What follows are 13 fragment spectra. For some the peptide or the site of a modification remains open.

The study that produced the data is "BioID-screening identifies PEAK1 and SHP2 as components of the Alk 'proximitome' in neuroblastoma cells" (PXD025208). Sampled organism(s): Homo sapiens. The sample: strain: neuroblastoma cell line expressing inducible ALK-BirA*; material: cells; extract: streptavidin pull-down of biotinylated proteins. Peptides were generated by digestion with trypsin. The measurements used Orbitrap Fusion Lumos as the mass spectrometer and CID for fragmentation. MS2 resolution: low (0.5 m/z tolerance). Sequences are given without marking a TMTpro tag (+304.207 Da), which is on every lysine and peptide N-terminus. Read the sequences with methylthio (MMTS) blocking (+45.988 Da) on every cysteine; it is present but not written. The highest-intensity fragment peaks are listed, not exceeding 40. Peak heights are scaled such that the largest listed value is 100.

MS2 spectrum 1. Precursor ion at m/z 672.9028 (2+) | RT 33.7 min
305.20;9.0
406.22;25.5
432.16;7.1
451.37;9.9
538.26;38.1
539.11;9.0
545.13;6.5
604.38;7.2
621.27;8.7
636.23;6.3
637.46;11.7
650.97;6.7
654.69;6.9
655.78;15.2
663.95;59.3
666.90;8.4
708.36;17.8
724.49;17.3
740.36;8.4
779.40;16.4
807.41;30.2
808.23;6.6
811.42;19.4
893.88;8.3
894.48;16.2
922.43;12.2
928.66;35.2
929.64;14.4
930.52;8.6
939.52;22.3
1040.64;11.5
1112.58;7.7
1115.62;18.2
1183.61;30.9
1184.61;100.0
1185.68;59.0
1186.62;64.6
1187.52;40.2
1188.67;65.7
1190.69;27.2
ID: TQSSVSK
Probability correct: 99%
Alternatives: none
Mods: only the fixed ones | Neutral mass: 1343.791 Da
Marked peaks:
305.20;9.0 "?"
406.22;25.5 "b1"
432.16;7.1 "?"
451.37;9.9 "y1"
538.26;38.1 "y2"
539.11;9.0 "y2 isotope"
545.13;6.5 "?"
604.38;7.2 "b3-NH3"
621.27;8.7 "b3"
636.23;6.3 "?"
637.46;11.7 "y3"
650.97;6.7 "?"
654.69;6.9 "?"
655.78;15.2 "?"
663.95;59.3 "precursor-H2O++"
666.90;8.4 "?"
708.36;17.8 "b4"
724.49;17.3 "y4"
740.36;8.4 "?"
779.40;16.4 "a5"
807.41;30.2 "b5"
808.23;6.6 "b5 isotope"
811.42;19.4 "y5"
893.88;8.3 "?"
894.48;16.2 "b6"
922.43;12.2 "y6-NH3"
928.66;35.2 "?"
929.64;14.4 "?"
930.52;8.6 "?"
939.52;22.3 "y6"
1040.64;11.5 "?"
1112.58;7.7 "?"
1115.62;18.2 "?"
1183.61;30.9 "?"
1184.61;100.0 "?"
1185.68;59.0 "?"
1186.62;64.6 "?"
1187.52;40.2 "?"
1188.67;65.7 "?"
1190.69;27.2 "?"

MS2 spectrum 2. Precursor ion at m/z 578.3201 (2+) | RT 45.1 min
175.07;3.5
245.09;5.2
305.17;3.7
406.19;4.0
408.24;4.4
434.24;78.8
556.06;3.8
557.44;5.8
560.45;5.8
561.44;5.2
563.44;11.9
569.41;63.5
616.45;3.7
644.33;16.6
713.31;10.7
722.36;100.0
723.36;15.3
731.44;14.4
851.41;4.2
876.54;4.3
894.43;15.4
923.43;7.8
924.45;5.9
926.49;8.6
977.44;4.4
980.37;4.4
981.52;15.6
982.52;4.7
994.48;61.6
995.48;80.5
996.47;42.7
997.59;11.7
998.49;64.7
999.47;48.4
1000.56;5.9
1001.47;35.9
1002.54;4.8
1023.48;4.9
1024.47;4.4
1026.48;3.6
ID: EPLSYSR
Probability correct: 99%
Alternatives: none
Mods: only the fixed ones | Neutral mass: 1154.626 Da
Marked peaks:
175.07;3.5 "y1"
245.09;5.2 "y2-NH3"
305.17;3.7 "?"
406.19;4.0 "a1"
408.24;4.4 "y3-NH3"
434.24;78.8 "b1"
556.06;3.8 "?"
557.44;5.8 "?"
560.45;5.8 "?"
561.44;5.2 "?"
563.44;11.9 "?"
569.41;63.5 "precursor-H2O++"
616.45;3.7 "a3"
644.33;16.6 "b3"
713.31;10.7 "b4-H2O"
722.36;100.0 "y6"
723.36;15.3 "y6 isotope"
731.44;14.4 "b4"
851.41;4.2 "?"
876.54;4.3 "b5-H2O"
894.43;15.4 "b5"
923.43;7.8 "?"
924.45;5.9 "?"
926.49;8.6 "?"
977.44;4.4 "?"
980.37;4.4 "?"
981.52;15.6 "b6"
982.52;4.7 "b6 isotope"
994.48;61.6 "?"
995.48;80.5 "?"
996.47;42.7 "?"
997.59;11.7 "?"
998.49;64.7 "?"
999.47;48.4 "?"
1000.56;5.9 "?"
1001.47;35.9 "?"
1002.54;4.8 "?"
1023.48;4.9 "?"
1024.47;4.4 "?"
1026.48;3.6 "?"

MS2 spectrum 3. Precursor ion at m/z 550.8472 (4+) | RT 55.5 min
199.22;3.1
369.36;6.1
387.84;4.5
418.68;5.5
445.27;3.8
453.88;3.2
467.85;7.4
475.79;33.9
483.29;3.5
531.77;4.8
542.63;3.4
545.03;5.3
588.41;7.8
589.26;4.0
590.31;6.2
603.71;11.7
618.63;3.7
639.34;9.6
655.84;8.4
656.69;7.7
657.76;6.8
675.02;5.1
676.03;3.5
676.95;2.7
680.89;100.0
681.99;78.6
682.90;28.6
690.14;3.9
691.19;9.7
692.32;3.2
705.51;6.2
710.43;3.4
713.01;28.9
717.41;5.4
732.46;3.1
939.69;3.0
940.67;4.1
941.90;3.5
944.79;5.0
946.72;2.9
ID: KVETLMVPSKR
Probability correct: 90%
Alternatives: none
Mods: only the fixed ones | Neutral mass: 2199.360 Da
Marked peaks:
199.22;3.1 "?"
369.36;6.1 "b1++"
387.84;4.5 "?"
418.68;5.5 "?"
445.27;3.8 "?"
453.88;3.2 "?"
467.85;7.4 "?"
475.79;33.9 "?"
483.29;3.5 "?"
531.77;4.8 "?"
542.63;3.4 "?"
545.03;5.3 "?"
588.41;7.8 "?"
589.26;4.0 "?"
590.31;6.2 "?"
603.71;11.7 "?"
618.63;3.7 "y8++"
639.34;9.6 "?"
655.84;8.4 "b6++"
656.69;7.7 "?"
657.76;6.8 "?"
675.02;5.1 "?"
676.03;3.5 "?"
676.95;2.7 "?"
680.89;100.0 "?"
681.99;78.6 "?"
682.90;28.6 "?"
690.14;3.9 "?"
691.19;9.7 "?"
692.32;3.2 "?"
705.51;6.2 "b7++"
710.43;3.4 "?"
713.01;28.9 "?"
717.41;5.4 "?"
732.46;3.1 "y10++"
939.69;3.0 "?"
940.67;4.1 "?"
941.90;3.5 "?"
944.79;5.0 "?"
946.72;2.9 "?"

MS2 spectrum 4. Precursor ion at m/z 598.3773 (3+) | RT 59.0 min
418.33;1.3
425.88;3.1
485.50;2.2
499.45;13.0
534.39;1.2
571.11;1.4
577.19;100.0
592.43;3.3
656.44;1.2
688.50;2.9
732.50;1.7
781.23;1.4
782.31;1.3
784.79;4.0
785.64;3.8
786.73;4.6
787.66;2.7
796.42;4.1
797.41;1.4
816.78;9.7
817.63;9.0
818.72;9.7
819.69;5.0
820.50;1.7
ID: IKFPTM(ox)K
Probability correct: 90%
Alternatives: none
Mods: oxidation on M6 | Neutral mass: 1792.110 Da
Marked peaks:
418.33;1.3 "?"
425.88;3.1 "b2++"
485.50;2.2 "?"
499.45;13.0 "b3++"
534.39;1.2 "?"
571.11;1.4 "?"
577.19;100.0 "?"
592.43;3.3 "precursor-H2O+++"
656.44;1.2 "?"
688.50;2.9 "y6++"
732.50;1.7 "?"
781.23;1.4 "?"
782.31;1.3 "?"
784.79;4.0 "?"
785.64;3.8 "?"
786.73;4.6 "?"
787.66;2.7 "?"
796.42;4.1 "y4"
797.41;1.4 "y4 isotope"
816.78;9.7 "?"
817.63;9.0 "?"
818.72;9.7 "?"
819.69;5.0 "?"
820.50;1.7 "?"

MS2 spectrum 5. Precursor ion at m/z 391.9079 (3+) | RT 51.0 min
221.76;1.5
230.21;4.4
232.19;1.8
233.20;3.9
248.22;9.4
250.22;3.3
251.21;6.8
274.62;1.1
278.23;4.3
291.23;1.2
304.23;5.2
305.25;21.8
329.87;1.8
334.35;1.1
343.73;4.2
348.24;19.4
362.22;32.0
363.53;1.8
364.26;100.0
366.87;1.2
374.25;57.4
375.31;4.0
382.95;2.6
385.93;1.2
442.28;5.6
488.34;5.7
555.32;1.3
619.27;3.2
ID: HLMLLSR
Probability correct: 90%
Alternatives: none
Mods: only the fixed ones | Neutral mass: 1172.702 Da
Marked peaks:
221.76;1.5 "?"
230.21;4.4 "?"
232.19;1.8 "?"
233.20;3.9 "?"
248.22;9.4 "?"
250.22;3.3 "?"
251.21;6.8 "?"
274.62;1.1 "?"
278.23;4.3 "b2++"
291.23;1.2 "?"
304.23;5.2 "?"
305.25;21.8 "?"
329.87;1.8 "?"
334.35;1.1 "?"
343.73;4.2 "b3++"
348.24;19.4 "?"
362.22;32.0 "?"
363.53;1.8 "?"
364.26;100.0 "?"
366.87;1.2 "?"
374.25;57.4 "?"
375.31;4.0 "?"
382.95;2.6 "?"
385.93;1.2 "?"
442.28;5.6 "b1"
488.34;5.7 "y4"
555.32;1.3 "?"
619.27;3.2 "y5"

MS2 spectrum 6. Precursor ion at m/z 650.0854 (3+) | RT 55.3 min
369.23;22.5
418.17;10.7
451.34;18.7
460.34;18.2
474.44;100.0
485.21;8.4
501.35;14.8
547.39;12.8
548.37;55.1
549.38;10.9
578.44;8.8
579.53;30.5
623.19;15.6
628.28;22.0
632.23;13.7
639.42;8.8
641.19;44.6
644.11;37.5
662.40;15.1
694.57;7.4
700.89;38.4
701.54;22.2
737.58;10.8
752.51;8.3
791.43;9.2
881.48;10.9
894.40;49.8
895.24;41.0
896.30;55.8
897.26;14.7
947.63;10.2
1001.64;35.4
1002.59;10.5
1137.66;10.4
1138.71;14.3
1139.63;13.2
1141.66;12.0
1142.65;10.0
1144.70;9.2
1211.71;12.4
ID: KPIPLENPK
Probability correct: 99%
Alternatives: none
Mods: only the fixed ones | Neutral mass: 1947.234 Da
Marked peaks:
369.23;22.5 "b1++"
418.17;10.7 "?"
451.34;18.7 "y1"
460.34;18.2 "?"
474.44;100.0 "b3++"
485.21;8.4 "?"
501.35;14.8 "y6++"
547.39;12.8 "?"
548.37;55.1 "y2"
549.38;10.9 "y2 isotope"
578.44;8.8 "?"
579.53;30.5 "b5++"
623.19;15.6 "?"
628.28;22.0 "?"
632.23;13.7 "?"
639.42;8.8 "?"
641.19;44.6 "?"
644.11;37.5 "?"
662.40;15.1 "y3"
694.57;7.4 "?"
700.89;38.4 "b7++"
701.54;22.2 "?"
737.58;10.8 "b1"
752.51;8.3 "?"
791.43;9.2 "y4"
881.48;10.9 "?"
894.40;49.8 "?"
895.24;41.0 "?"
896.30;55.8 "?"
897.26;14.7 "?"
947.63;10.2 "b3"
1001.64;35.4 "y6"
1002.59;10.5 "y6 isotope"
1137.66;10.4 "?"
1138.71;14.3 "?"
1139.63;13.2 "?"
1141.66;12.0 "?"
1142.65;10.0 "?"
1144.70;9.2 "?"
1211.71;12.4 "y8"

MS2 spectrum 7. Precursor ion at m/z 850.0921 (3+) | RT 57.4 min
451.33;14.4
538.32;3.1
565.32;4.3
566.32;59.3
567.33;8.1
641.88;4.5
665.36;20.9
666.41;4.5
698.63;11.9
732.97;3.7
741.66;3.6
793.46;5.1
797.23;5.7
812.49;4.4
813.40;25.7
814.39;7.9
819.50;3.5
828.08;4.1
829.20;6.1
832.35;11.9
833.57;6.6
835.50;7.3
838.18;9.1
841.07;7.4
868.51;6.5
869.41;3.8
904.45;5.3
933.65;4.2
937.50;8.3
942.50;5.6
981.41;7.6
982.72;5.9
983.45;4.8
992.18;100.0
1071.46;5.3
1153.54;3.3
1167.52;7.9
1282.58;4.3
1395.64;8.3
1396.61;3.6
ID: ETDYPAGEDLSESGQVDK
Probability correct: 99%
Alternatives: none
Mods: only the fixed ones | Neutral mass: 2547.254 Da
Marked peaks:
451.33;14.4 "y1"
538.32;3.1 "?"
565.32;4.3 "?"
566.32;59.3 "y2"
567.33;8.1 "y2 isotope"
641.88;4.5 "b9++"
665.36;20.9 "y3"
666.41;4.5 "y3 isotope"
698.63;11.9 "b10++"
732.97;3.7 "b11-H2O++"
741.66;3.6 "?"
793.46;5.1 "y4"
797.23;5.7 "?"
812.49;4.4 "?"
813.40;25.7 "b4"
814.39;7.9 "b4 isotope"
819.50;3.5 "?"
828.08;4.1 "?"
829.20;6.1 "?"
832.35;11.9 "y5-H2O"
833.57;6.6 "?"
835.50;7.3 "?"
838.18;9.1 "?"
841.07;7.4 "?"
868.51;6.5 "y14++"
869.41;3.8 "?"
904.45;5.3 "?"
933.65;4.2 "?"
937.50;8.3 "y6"
942.50;5.6 "b15++"
981.41;7.6 "b6"
982.72;5.9 "?"
983.45;4.8 "?"
992.18;100.0 "b16++"
1071.46;5.3 "?"
1153.54;3.3 "y8"
1167.52;7.9 "b8"
1282.58;4.3 "b9"
1395.64;8.3 "b10"
1396.61;3.6 "b10 isotope"

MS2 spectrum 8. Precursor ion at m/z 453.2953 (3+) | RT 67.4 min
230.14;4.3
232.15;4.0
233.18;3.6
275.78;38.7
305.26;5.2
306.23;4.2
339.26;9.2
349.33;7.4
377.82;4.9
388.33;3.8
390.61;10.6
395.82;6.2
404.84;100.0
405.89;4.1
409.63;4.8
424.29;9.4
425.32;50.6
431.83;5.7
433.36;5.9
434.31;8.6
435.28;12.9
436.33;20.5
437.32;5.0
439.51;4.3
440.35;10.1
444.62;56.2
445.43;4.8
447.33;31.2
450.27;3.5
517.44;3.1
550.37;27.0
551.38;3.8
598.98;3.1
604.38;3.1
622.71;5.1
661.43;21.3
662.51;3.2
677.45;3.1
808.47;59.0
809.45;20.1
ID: VISGFVK
Probability correct: 90%
Alternatives: none
Mods: only the fixed ones | Neutral mass: 1356.864 Da
Marked peaks:
230.14;4.3 "?"
232.15;4.0 "?"
233.18;3.6 "?"
275.78;38.7 "y2++"
305.26;5.2 "?"
306.23;4.2 "?"
339.26;9.2 "?"
349.33;7.4 "y3++"
377.82;4.9 "y4++"
388.33;3.8 "?"
390.61;10.6 "?"
395.82;6.2 "?"
404.84;100.0 "b5++"
405.89;4.1 "?"
409.63;4.8 "?"
424.29;9.4 "?"
425.32;50.6 "?"
431.83;5.7 "?"
433.36;5.9 "y1-H2O"
434.31;8.6 "y1-NH3"
435.28;12.9 "?"
436.33;20.5 "?"
437.32;5.0 "?"
439.51;4.3 "?"
440.35;10.1 "?"
444.62;56.2 "?"
445.43;4.8 "?"
447.33;31.2 "precursor-H2O+++"
450.27;3.5 "?"
517.44;3.1 "b2"
550.37;27.0 "y2"
551.38;3.8 "y2 isotope"
598.98;3.1 "?"
604.38;3.1 "b3"
622.71;5.1 "?"
661.43;21.3 "b4"
662.51;3.2 "b4 isotope"
677.45;3.1 "?"
808.47;59.0 "b5"
809.45;20.1 "b5 isotope"

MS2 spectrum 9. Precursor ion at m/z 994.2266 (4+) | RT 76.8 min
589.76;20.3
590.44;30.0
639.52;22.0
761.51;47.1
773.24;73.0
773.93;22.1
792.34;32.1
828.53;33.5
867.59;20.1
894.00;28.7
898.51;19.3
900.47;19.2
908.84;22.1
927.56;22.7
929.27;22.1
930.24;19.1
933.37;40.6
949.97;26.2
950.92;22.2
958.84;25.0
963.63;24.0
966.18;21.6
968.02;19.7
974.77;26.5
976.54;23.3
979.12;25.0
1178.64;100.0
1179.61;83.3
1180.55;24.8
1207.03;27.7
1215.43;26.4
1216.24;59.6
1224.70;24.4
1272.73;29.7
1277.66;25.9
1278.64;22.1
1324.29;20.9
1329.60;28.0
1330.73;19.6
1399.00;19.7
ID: QEQAPVEDAGPTGANEDDSDVPAVVPLSEYDAVER
Probability correct: 60%
Alternatives: none
Neutral mass: 3972.877 Da
Marked peaks:
589.76;20.3 "?"
590.44;30.0 "?"
639.52;22.0 "y11++"
761.51;47.1 "b4"
773.24;73.0 "y14++"
773.93;22.1 "?"
792.34;32.1 "?"
828.53;33.5 "b14++"
867.59;20.1 "?"
894.00;28.7 "?"
898.51;19.3 "?"
900.47;19.2 "?"
908.84;22.1 "?"
927.56;22.7 "?"
929.27;22.1 "?"
930.24;19.1 "?"
933.37;40.6 "?"
949.97;26.2 "?"
950.92;22.2 "?"
958.84;25.0 "?"
963.63;24.0 "?"
966.18;21.6 "?"
968.02;19.7 "?"
974.77;26.5 "?"
976.54;23.3 "?"
979.12;25.0 "?"
1178.64;100.0 "y10"
1179.61;83.3 "y10 isotope"
1180.55;24.8 "?"
1207.03;27.7 "?"
1215.43;26.4 "?"
1216.24;59.6 "?"
1224.70;24.4 "?"
1272.73;29.7 "b9"
1277.66;25.9 "y11"
1278.64;22.1 "y11 isotope"
1324.29;20.9 "?"
1329.60;28.0 "b10"
1330.73;19.6 "b10 isotope"
1399.00;19.7 "b25++"

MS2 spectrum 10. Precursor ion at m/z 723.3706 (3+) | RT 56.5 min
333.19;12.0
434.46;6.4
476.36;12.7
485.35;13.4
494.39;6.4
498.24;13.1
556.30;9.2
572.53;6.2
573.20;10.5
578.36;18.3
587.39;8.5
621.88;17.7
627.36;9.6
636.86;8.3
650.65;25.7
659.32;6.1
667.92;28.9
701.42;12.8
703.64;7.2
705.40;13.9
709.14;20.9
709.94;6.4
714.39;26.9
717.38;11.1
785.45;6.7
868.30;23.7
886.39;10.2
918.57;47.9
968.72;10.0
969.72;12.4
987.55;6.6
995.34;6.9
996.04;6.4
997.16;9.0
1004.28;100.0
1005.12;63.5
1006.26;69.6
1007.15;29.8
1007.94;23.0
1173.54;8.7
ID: EKECGVTATFDASR
Probability correct: 99%
Alternatives: none
Mods: only the fixed ones | Neutral mass: 2167.090 Da
Marked peaks:
333.19;12.0 "y3"
434.46;6.4 "?"
476.36;12.7 "?"
485.35;13.4 "?"
494.39;6.4 "?"
498.24;13.1 "b3++"
556.30;9.2 "?"
572.53;6.2 "?"
573.20;10.5 "b4++ or y13-H2O+++"
578.36;18.3 "y11-H2O++ or y5-NH3"
587.39;8.5 "y11++"
621.88;17.7 "?"
627.36;9.6 "?"
636.86;8.3 "?"
650.65;25.7 "?"
659.32;6.1 "?"
667.92;28.9 "?"
701.42;12.8 "b7++"
703.64;7.2 "?"
705.40;13.9 "?"
709.14;20.9 "?"
709.94;6.4 "?"
714.39;26.9 "?"
717.38;11.1 "precursor-H2O+++"
785.45;6.7 "?"
868.30;23.7 "y8 or y13++"
886.39;10.2 "?"
918.57;47.9 "b11++"
968.72;10.0 "?"
969.72;12.4 "?"
987.55;6.6 "?"
995.34;6.9 "?"
996.04;6.4 "?"
997.16;9.0 "?"
1004.28;100.0 "?"
1005.12;63.5 "?"
1006.26;69.6 "?"
1007.15;29.8 "?"
1007.94;23.0 "?"
1173.54;8.7 "y11"

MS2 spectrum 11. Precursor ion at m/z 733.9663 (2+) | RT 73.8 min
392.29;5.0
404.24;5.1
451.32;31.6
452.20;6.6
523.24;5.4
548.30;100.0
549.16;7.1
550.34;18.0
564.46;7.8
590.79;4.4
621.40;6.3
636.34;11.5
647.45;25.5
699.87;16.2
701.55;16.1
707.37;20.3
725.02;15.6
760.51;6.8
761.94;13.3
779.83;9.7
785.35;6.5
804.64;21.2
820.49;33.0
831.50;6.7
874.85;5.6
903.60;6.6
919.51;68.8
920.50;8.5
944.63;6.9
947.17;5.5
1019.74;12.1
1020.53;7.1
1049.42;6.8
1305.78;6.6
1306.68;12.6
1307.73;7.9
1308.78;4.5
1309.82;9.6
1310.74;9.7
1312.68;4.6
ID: SMLAIVPK
Probability correct: 99%
Alternatives: none
Mods: only the fixed ones | Neutral mass: 1465.918 Da
Marked peaks:
392.29;5.0 "b1"
404.24;5.1 "?"
451.32;31.6 "y1"
452.20;6.6 "y1 isotope"
523.24;5.4 "b2"
548.30;100.0 "y2"
549.16;7.1 "y2 isotope"
550.34;18.0 "?"
564.46;7.8 "?"
590.79;4.4 "?"
621.40;6.3 "?"
636.34;11.5 "b3"
647.45;25.5 "y3"
699.87;16.2 "?"
701.55;16.1 "?"
707.37;20.3 "b4"
725.02;15.6 "precursor-H2O++"
760.51;6.8 "y4"
761.94;13.3 "?"
779.83;9.7 "?"
785.35;6.5 "?"
804.64;21.2 "?"
820.49;33.0 "b5"
831.50;6.7 "y5"
874.85;5.6 "?"
903.60;6.6 "?"
919.51;68.8 "b6"
920.50;8.5 "b6 isotope"
944.63;6.9 "y6"
947.17;5.5 "?"
1019.74;12.1 "?"
1020.53;7.1 "?"
1049.42;6.8 "?"
1305.78;6.6 "?"
1306.68;12.6 "?"
1307.73;7.9 "?"
1308.78;4.5 "?"
1309.82;9.6 "?"
1310.74;9.7 "?"
1312.68;4.6 "?"

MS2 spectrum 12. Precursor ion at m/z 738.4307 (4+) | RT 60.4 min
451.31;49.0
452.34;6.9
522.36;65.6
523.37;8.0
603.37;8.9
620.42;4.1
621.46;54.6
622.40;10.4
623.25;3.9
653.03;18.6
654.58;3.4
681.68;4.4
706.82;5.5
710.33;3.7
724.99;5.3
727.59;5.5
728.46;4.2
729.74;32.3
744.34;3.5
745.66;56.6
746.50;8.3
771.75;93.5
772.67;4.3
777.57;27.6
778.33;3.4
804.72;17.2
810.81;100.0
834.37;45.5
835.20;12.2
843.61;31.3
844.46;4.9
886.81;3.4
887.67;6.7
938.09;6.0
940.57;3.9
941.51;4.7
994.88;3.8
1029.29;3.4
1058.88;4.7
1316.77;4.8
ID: QPIPVASHAVGQPVSTGGQTLVAK
Probability correct: 90%
Alternatives: none
Mods: only the fixed ones | Neutral mass: 2949.694 Da
Marked peaks:
451.31;49.0 "y1"
452.34;6.9 "y1 isotope"
522.36;65.6 "y2"
523.37;8.0 "y2 isotope"
603.37;8.9 "b9++ or y3-H2O"
620.42;4.1 "?"
621.46;54.6 "y3"
622.40;10.4 "y3 isotope"
623.25;3.9 "?"
653.03;18.6 "b10++"
654.58;3.4 "?"
681.68;4.4 "?"
706.82;5.5 "?"
710.33;3.7 "?"
724.99;5.3 "?"
727.59;5.5 "?"
728.46;4.2 "?"
729.74;32.3 "?"
744.34;3.5 "?"
745.66;56.6 "b12++"
746.50;8.3 "?"
771.75;93.5 "?"
772.67;4.3 "?"
777.57;27.6 "?"
778.33;3.4 "?"
804.72;17.2 "?"
810.81;100.0 "?"
834.37;45.5 "?"
835.20;12.2 "?"
843.61;31.3 "b14++"
844.46;4.9 "?"
886.81;3.4 "?"
887.67;6.7 "?"
938.09;6.0 "?"
940.57;3.9 "?"
941.51;4.7 "?"
994.88;3.8 "b18++"
1029.29;3.4 "?"
1058.88;4.7 "b19++"
1316.77;4.8 "?"

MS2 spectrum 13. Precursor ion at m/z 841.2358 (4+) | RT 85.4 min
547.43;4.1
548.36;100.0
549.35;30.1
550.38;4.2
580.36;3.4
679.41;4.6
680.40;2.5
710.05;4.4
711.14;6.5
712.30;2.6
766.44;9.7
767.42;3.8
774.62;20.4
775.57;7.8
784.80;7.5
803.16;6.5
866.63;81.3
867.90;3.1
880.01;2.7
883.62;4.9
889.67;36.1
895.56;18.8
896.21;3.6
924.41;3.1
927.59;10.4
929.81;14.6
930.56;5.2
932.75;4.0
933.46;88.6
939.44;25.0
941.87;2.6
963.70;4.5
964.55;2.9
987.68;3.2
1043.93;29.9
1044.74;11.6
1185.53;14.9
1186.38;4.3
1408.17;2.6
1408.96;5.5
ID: LEGPDVSLKGPGVDLPSVNLSMPK
Probability correct: 90%
Alternatives: none
Mods: only the fixed ones | Neutral mass: 3360.914 Da
Marked peaks:
547.43;4.1 "b2"
548.36;100.0 "y2"
549.35;30.1 "y2 isotope"
550.38;4.2 "?"
580.36;3.4 "?"
679.41;4.6 "y3"
680.40;2.5 "y3 isotope"
710.05;4.4 "?"
711.14;6.5 "?"
712.30;2.6 "?"
766.44;9.7 "y4"
767.42;3.8 "y4 isotope"
774.62;20.4 "b9++"
775.57;7.8 "?"
784.80;7.5 "?"
803.16;6.5 "?"
866.63;81.3 "?"
867.90;3.1 "?"
880.01;2.7 "?"
883.62;4.9 "?"
889.67;36.1 "?"
895.56;18.8 "?"
896.21;3.6 "?"
924.41;3.1 "?"
927.59;10.4 "?"
929.81;14.6 "b13++"
930.56;5.2 "?"
932.75;4.0 "?"
933.46;88.6 "y22-H2O+++"
939.44;25.0 "y22+++"
941.87;2.6 "?"
963.70;4.5 "?"
964.55;2.9 "?"
987.68;3.2 "?"
1043.93;29.9 "b15++"
1044.74;11.6 "?"
1185.53;14.9 "b18++"
1186.38;4.3 "?"
1408.17;2.6 "?"
1408.96;5.5 "?"